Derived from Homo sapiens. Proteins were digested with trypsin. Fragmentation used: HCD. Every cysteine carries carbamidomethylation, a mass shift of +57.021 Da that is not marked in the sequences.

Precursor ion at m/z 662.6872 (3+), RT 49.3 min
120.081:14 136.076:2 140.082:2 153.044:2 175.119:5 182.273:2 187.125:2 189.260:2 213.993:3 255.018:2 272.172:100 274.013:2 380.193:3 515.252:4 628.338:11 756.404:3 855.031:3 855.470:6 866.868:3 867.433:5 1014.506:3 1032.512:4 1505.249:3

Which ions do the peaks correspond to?
175.119 y1 +R | 272.172 y2 +P | 515.252 y4 +QD | 628.338 y5 +L | 756.404 y6 +Q | 855.470 y7 +V | 380.193 b3 +EIH | 1032.512 b8 | 867.433 b7-H2O | 1014.506 b8-H2O | 120.081 immonium F | 136.076 immonium Y

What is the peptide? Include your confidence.
EIHLYQTFVVQLQDPR (prob. 99%)

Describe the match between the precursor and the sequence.
The computed m/z is 662.6863; the error is therefore +1.4 ppm.